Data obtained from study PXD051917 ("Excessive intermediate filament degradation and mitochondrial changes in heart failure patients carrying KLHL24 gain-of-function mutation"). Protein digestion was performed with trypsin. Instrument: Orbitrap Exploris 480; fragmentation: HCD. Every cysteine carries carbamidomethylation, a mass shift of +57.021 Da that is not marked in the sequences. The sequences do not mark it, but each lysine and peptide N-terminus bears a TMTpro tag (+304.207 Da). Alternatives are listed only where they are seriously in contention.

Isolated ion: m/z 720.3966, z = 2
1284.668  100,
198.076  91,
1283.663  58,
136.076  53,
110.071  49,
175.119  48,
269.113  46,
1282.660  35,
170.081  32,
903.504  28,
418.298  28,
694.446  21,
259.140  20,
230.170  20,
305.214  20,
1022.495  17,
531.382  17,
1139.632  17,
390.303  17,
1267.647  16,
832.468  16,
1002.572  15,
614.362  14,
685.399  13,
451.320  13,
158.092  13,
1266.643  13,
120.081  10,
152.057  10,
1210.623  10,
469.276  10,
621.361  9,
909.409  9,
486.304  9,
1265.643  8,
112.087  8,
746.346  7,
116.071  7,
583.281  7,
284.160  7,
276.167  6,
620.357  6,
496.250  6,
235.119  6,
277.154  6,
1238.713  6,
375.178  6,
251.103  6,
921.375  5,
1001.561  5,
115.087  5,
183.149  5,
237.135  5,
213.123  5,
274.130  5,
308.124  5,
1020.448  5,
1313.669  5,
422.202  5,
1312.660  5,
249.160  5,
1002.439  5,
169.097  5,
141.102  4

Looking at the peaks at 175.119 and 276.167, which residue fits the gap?
Gap: 101.048 | Match: threonine (T) | Residue mass: 101.048

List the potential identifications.
ILYYSGYTR (firm)

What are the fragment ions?
112.087	immonium R-NH3
136.076	immonium Y
158.092	y1-NH3
175.119	y1
259.140	y2-NH3
276.167	y2
305.214	whole tag
308.124	YSG internal
390.303	a1
418.298	b1
422.202	y3-NH3
496.250	y4
531.382	b2
583.281	y5
694.446	b3
746.346	y6
909.409	y7
1001.561	b6
1022.495	y8

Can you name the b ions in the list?
b1, b2, b3 and b6.